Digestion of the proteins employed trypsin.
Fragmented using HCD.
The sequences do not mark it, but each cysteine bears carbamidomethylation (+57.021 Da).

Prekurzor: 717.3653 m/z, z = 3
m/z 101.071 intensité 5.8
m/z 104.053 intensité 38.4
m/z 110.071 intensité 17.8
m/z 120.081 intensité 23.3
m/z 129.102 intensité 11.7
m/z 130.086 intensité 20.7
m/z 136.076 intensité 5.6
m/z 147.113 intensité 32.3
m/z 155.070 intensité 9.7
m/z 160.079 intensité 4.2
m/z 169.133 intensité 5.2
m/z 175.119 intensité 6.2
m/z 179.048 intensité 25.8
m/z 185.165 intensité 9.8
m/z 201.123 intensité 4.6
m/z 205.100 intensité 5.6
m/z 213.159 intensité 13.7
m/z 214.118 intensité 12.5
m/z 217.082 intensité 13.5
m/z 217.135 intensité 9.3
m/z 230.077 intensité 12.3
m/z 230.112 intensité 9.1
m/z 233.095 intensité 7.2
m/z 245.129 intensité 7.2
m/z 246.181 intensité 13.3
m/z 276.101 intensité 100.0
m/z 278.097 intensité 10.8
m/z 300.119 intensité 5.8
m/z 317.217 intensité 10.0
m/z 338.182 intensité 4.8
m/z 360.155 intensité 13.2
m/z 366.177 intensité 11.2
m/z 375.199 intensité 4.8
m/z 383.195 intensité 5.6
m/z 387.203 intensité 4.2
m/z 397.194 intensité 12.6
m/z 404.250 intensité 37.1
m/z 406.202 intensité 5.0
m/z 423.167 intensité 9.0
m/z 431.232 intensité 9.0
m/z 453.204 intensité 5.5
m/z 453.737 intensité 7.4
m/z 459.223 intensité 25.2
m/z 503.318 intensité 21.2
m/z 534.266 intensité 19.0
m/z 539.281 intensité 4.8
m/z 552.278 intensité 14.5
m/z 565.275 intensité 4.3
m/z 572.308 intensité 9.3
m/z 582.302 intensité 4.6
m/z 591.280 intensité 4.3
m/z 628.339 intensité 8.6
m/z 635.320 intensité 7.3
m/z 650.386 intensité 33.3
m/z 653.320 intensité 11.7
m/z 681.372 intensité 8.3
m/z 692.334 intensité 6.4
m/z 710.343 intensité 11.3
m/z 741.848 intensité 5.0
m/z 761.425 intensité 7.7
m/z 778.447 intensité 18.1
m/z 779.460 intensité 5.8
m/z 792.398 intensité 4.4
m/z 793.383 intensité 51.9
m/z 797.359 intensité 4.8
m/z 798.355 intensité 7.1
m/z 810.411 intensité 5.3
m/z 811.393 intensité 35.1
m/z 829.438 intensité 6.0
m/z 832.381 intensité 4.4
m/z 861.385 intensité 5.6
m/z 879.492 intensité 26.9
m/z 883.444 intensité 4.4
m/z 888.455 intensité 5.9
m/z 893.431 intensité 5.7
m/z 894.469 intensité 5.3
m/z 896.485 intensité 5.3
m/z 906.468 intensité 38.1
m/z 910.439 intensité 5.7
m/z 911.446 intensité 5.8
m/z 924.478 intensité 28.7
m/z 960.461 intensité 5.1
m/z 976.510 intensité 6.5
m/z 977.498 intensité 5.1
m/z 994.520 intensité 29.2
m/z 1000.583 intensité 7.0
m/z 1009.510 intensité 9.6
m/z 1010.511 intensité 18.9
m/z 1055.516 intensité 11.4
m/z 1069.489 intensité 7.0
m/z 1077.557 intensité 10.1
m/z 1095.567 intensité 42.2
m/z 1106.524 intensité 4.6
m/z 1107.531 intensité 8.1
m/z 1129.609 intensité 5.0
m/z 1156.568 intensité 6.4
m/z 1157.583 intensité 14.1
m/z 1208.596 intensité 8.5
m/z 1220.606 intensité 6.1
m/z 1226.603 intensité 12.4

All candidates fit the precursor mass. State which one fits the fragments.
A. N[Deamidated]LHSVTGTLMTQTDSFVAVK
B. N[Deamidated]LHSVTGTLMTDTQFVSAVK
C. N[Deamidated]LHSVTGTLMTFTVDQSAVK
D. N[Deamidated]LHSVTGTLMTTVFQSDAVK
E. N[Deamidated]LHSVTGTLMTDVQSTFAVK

N[Deamidated]LHSVTGTLMTDTQFVSAVK, labeled B. The number of matched b and y ions is 17 for A, 21 for B, 17 for C, 16 for D and 18 for E.

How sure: near certain
Peak labels:
101.071: imm Q
104.053: imm M
110.071: imm H
120.081: imm F
129.102: y(1)-H2O
130.086: y(1)-NH3
147.113: y(1)
201.123: a(2)
205.100: int(MT-CO)
217.082: int(TD)
217.135: int(LM-CO)
230.112: int(TQ)
233.095: int(MT)
245.129: int(LM)
246.181: y(2)
317.217: y(3)
338.182: a(3)
366.177: b(3)
375.199: int(QFV)
397.194: b(8)-H2O++
404.250: y(4)
406.202: b(8)++
453.204: b(4)
453.737: b(9)-H2O++
503.318: y(5)
534.266: b(5)-H2O
539.281: y(10)-H2O++
552.278: b(5)
635.320: b(6)-H2O
650.386: y(6)
653.320: b(6)
692.334: b(7)-H2O
710.343: b(7)
741.848: b(14)-H2O++
761.425: y(7)-NH3
778.447: y(7)
793.383: b(8)-H2O
811.393: b(8)
879.492: y(8)
896.485: a(9)
906.468: b(9)-H2O
924.478: b(9)
976.510: y(9)-H2O
977.498: y(9)-NH3
994.520: y(9)
1009.510: y(19)-NH3++
1055.516: b(10)
1077.557: y(10)-H2O
1095.567: y(10)
1156.568: b(11)
1208.596: y(11)-H2O
1226.603: y(11)